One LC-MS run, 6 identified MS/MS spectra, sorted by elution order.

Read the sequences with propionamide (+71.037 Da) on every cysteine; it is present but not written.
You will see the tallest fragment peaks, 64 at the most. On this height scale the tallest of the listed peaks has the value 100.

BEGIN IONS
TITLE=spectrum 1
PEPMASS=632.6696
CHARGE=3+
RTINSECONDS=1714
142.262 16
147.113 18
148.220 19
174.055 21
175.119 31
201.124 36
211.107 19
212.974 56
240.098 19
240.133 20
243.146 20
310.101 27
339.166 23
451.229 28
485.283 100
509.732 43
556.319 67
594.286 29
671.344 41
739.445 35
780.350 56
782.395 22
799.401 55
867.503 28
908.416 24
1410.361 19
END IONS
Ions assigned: 175.119 is y1; 240.133 is internal APA; 243.146 is y5^2; 485.283 is y5; 556.319 is y6; 671.344 is y7; 739.445 is b6; 799.401 is y8; 867.503 is b7
Best hit: VLREQLQTEQDAPAAAR
Conf.: 0.90
Monoisotopic mass: 1894.9861 Da | From protein: E3 ubiquitin-protein ligase RNF170 (RNF170, F1MK05) | Precursor neutral mass: 1894.987 Da

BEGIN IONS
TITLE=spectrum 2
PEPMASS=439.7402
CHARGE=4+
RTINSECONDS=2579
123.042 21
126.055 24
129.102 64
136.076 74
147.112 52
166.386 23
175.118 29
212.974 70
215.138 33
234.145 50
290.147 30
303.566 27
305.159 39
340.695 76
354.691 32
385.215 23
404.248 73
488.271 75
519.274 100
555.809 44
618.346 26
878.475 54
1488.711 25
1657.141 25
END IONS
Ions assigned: 129.102 is y1-18; 136.076 is immonium Y; 147.112 is y1; 234.145 is y2; 305.159 is b5^2; 354.691 is b6^2; 385.215 is b3; 404.248 is y4; 488.271 is b9^2; 519.274 is y5; 618.346 is y6; 878.475 is b8
Best hit: VREHSVLGPYVDGLSK
Conf.: 0.99
Monoisotopic mass: 1754.9315 Da | From protein: Kinesin family member 13B (KIF13B, A0A3Q1NM85) | Precursor neutral mass: 1754.932 Da

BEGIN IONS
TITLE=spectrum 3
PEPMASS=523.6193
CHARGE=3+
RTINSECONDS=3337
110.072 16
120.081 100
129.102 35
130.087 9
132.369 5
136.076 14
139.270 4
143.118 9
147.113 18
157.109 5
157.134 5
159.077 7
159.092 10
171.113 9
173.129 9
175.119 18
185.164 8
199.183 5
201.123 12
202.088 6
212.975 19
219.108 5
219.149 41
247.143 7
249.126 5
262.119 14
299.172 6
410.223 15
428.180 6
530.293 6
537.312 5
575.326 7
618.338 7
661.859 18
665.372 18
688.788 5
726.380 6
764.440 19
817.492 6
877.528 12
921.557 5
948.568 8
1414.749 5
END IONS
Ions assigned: 120.081 is immonium F; 129.102 is y1-18; 130.087 is y1-17; 147.113 is y1; 159.077 is internal SA; 219.149 is a2; 247.143 is b2; 530.293 is y9-18^2; 537.312 is y4; 618.338 is y11^2; 661.859 is y12^2; 665.372 is y5; 726.380 is y13-18^2; 764.440 is y6; 877.528 is y7; 948.568 is y8
Best hit: VFSSAEALVQSFRK
Conf.: 0.99
Monoisotopic mass: 1567.8358 Da | Precursor neutral mass: 1567.836 Da

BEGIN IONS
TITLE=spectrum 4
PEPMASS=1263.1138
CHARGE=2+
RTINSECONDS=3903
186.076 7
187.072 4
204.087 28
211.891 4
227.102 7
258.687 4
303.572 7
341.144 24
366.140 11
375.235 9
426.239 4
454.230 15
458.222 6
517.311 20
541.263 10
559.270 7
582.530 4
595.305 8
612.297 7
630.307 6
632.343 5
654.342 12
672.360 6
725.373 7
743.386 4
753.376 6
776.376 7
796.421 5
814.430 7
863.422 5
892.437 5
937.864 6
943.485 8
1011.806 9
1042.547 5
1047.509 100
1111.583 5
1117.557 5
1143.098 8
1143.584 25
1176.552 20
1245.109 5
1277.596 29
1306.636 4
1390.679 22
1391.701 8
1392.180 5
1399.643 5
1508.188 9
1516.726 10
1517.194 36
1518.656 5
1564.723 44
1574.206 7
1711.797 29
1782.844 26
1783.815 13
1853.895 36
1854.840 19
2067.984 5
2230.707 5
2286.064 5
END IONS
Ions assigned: 187.072 is internal GE; 227.102 is internal EP; 375.235 is y3; 458.222 is b5; 517.311 is y5; 541.263 is b6-18; 559.270 is b6; 630.307 is y13-18^2; 632.343 is y6; 654.342 is b7-18; 672.360 is b7; 725.373 is b8-18; 743.386 is b8; 776.376 is y8; 796.421 is b9-18; 814.430 is b9; 863.422 is y9; 943.485 is b10-18; 1047.509 is y11; 1117.557 is b11-18; 1176.552 is y12; 1277.596 is y13; 1390.679 is y14; 1564.723 is y15; 1711.797 is y16; 1782.844 is y17; 1853.895 is y18; 2067.984 is y20
Best hit: LASGETIAAFCLTEPSSGSDAASIR
Conf.: 0.99
Monoisotopic mass: 2524.2115 Da | From protein: Very long-chain specific acyl-CoA dehydrogenase, mitochondrial (ACADVL, P48818) | Precursor neutral mass: 2524.213 Da

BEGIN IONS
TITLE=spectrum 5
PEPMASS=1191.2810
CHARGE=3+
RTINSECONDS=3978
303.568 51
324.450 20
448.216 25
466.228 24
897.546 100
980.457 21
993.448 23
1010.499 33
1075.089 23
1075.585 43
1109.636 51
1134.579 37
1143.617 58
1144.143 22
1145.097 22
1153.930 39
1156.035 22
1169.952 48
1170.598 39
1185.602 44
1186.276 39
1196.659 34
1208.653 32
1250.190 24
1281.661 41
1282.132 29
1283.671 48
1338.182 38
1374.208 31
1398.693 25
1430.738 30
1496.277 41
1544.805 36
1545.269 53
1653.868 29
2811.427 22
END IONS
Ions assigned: 466.228 is b5-18; 897.546 is y8; 1010.499 is b10; 1075.089 is y21^2; 1075.585 is y21^2 isotope; 1109.636 is y10; 1134.579 is y32^3; 1143.617 is y22^2; 1145.097 is b22^2; 1185.602 is precursor-17^3; 1196.659 is y11; 1281.661 is y24^2; 1283.671 is y12; 1338.182 is y25^2; 1430.738 is y27^2; 1544.805 is y29^2
Best hit: IGPSEVENALM(+15.99)EHPAVVETAVVSSPDPIRGEVVK
Conf.: 0.90
Monoisotopic mass: 3570.8240 Da | Precursor neutral mass: 3570.821 Da

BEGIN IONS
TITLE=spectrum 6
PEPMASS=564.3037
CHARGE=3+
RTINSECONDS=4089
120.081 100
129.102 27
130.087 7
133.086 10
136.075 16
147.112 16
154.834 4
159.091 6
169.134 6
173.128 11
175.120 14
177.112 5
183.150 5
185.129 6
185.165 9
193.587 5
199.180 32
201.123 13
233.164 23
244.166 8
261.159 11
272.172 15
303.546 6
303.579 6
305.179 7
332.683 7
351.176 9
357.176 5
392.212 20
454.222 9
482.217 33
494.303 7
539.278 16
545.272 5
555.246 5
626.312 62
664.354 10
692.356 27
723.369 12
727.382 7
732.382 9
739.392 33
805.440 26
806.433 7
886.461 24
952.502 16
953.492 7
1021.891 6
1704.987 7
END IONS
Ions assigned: 120.081 is immonium F; 129.102 is y1-18; 130.087 is y1-17; 147.112 is y1; 201.123 is y2-17; 233.164 is internal LF-28; 261.159 is internal LF; 305.179 is y3; 351.176 is b4; 392.212 is y4; 454.222 is a5; 482.217 is b5; 539.278 is y5; 626.312 is y6; 664.354 is a7; 692.356 is b7; 739.392 is y7; 805.440 is b8; 886.461 is y8; 952.502 is b9
Best hit: AAAHMPLLFISFSSAK
Conf.: 0.99
Monoisotopic mass: 1689.8912 Da | From protein: All-trans-retinol 13,14-reductase (RETSAT, E1BDK9) | Precursor neutral mass: 1689.889 Da

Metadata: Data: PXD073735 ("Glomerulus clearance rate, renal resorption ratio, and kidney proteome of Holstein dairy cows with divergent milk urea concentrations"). The sample was prepared from Bos taurus. The sample: strain: German Holstein; material: kidney cortex and medulla; medium: total mixed ration, 15% crude protein. Digest: trypsin. MS used: Q Exactive HF.